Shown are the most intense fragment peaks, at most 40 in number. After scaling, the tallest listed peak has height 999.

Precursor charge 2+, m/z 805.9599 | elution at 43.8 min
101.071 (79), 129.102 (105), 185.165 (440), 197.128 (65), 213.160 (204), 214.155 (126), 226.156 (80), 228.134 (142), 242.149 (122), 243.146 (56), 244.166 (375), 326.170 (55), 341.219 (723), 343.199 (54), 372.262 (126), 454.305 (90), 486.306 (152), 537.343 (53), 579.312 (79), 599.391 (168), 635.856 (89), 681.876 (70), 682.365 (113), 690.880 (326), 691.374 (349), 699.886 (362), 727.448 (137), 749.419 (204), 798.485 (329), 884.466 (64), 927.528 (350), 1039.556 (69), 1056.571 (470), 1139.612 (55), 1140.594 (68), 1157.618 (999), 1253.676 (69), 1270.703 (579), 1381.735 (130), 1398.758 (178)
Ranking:
  IVQLTEEAQLNKPK | 99%
Mass error: +0.8 ppm
Bond coverage: 12 of 13
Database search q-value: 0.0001
From protein: Cadmium/zinc-transporting ATPase hma1 (KIW84_042571, A0A9D4XBI5)
Stretches of unproven order: P13-K14
Peak labels:
101.071 → Q immonium
129.102 → y1-H2O+
185.165 → a2+
213.160 → b2+
214.155 → internal-QL-CO
226.156 → y2-H2O+
228.134 → internal-VQ
242.149 → internal-QL
243.146 → internal-NK
244.166 → y2+
341.219 → b3+
343.199 → internal-QLT
372.262 → y3+
454.305 → b4+
486.306 → y4+
537.343 → b5-H2O+
579.312 → y10++
599.391 → y5+
635.856 → y11++
690.880 → y12-H2O++
691.374 → y12-NH3++
699.886 → y12++
727.448 → y6+
749.419 → y13++
798.485 → y7+
884.466 → b8+
927.528 → y8+
1056.571 → y9+
1139.612 → y10-H2O+
1140.594 → y10-NH3+
1157.618 → y10+
1253.676 → y11-NH3+
1270.703 → y11+
1381.735 → y12-NH3+
1398.758 → y12+

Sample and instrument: Species: Lathyrus oleraceus. Sample details: material: chloroplast membrane fraction; extract: sucrose gradient membrane fraction, in-gel tryptic digest. Digestion protease: trypsin. Instrument of acquisition: Orbitrap Eclipse.